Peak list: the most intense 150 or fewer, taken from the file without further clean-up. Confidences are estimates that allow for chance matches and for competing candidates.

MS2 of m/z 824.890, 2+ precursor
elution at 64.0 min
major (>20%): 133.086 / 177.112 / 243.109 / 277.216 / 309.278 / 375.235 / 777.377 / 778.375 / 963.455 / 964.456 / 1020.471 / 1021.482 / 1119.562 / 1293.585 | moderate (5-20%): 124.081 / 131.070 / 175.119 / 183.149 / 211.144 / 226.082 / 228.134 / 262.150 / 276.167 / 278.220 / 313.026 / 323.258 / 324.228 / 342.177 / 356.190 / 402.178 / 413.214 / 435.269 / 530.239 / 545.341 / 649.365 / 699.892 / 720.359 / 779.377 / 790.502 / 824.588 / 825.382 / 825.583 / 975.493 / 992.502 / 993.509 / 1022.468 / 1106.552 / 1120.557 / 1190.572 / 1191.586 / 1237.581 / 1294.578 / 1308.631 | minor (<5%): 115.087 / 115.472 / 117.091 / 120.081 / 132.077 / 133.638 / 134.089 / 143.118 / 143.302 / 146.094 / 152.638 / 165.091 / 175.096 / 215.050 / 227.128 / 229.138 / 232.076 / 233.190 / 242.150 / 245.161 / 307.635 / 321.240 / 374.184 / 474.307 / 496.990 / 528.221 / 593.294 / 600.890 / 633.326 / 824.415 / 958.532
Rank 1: GLQC(cam)AVGWGSEEVTR
Est. probability: 0.99
Mods: carbamidomethylation on C4; Formula: C69H109N21O24S; Share of listed intensity explained: 42%; Bonds covered: 10 of 14; Protein match: Rho GTPase-activating protein 22 (ARHGAP22, Q7Z5H3); Order taken from the database: G1-C4
Identified fragments:
ion	m/z
a2	143.118
y1	175.119
int. AVG	228.134
int. AVG isotope	229.138
y2	276.167
y3	375.235
int. LQC(cam)	402.178
b5	530.239
y5	633.326
y6	720.359
y7	777.377
y7 isotope	778.375
y7 2nd isotope	779.377
y8	963.455
y8 isotope	964.456
y9	1020.471
y9 isotope	1021.482
y10	1119.562
y10 isotope	1120.557
y11	1190.572

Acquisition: Sampled organism(s): Homo sapiens. Fragmentation used: HCD.